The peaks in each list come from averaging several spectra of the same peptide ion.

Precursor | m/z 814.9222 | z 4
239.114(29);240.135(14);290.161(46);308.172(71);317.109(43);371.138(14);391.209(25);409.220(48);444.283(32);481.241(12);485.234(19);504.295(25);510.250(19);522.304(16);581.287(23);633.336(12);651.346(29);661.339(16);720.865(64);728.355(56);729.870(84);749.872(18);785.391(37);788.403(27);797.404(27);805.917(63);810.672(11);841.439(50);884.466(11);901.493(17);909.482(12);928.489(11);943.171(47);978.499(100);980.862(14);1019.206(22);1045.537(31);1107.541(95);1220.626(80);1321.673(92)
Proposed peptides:
- SNDITALRPYLSDKLATLLSDASRDNNHR (90%)
Formula: C137H226N44O48; Theoretical neutral mass: 3255.6596 Da; Cleavages seen: 7 of 28; Protein match: Uncharacterized lipoprotein YbjP (ybjP, P75818); Protein positions: 57-85
Identified fragments: 317.109 -> b3+; 485.234 -> y8++; 749.872 -> y13++; 785.391 -> y14++; 810.672 -> precursor-NH3++++; 909.482 -> y24+++; 943.171 -> y25+++; 980.862 -> y26+++; 1019.206 -> y27+++

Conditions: The specimen is from Escherichia coli. Fragmentation | HCD.